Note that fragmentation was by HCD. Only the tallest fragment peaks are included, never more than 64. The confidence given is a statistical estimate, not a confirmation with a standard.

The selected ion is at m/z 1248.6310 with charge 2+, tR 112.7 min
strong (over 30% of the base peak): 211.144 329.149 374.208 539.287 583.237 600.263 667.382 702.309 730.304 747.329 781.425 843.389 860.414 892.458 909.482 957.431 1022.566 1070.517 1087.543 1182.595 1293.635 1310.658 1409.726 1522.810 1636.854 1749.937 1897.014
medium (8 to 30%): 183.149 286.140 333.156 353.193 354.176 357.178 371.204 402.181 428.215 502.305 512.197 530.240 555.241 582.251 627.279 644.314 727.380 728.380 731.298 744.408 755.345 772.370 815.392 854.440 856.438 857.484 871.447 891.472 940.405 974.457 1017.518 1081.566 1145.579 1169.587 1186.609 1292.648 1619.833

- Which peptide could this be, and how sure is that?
  - GDLENAFLNLVQC(cam)IQNKPLYF	99%

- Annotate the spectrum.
  int. PL-CO	183.149
int. PL	211.144
b3	286.140
y2	329.149
int. NAF	333.156
int. LEN	357.178
int. QNK	371.204
int. PLY	374.208
int. QC(cam)I	402.181
int. LENA	428.215
int. KPLY	502.305
b5-NH3	512.197
int. QC(cam)IQ	530.240
y4	539.287
b6-H2O	582.251
b6-NH3	583.237
b6	600.263
y5	667.382
b7-NH3	730.304
b7	747.329
y6	781.425
b8-NH3	843.389
b8	860.414
y7-NH3	892.458
y7	909.482
b9-NH3	957.431
b9	974.457
y8	1022.566
b10-NH3	1070.517
b10	1087.543
b11-NH3	1169.587
y9	1182.595
b11	1186.609
y10-NH3	1293.635
y10	1310.658
y11	1409.726
y12	1522.810
y13-NH3	1619.833
y13	1636.854
y14	1749.937
y15	1897.014

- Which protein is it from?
  Annexin A2 (ANXA2, P07355), residues 250 to 270.

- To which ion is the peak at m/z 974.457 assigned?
  m/z 974.457 corresponds to b9, i.e. the first 9 residues (GDLENAFLN), charge 1+.

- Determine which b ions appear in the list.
  b3, b6, b7, b8, b9, b10 and b11.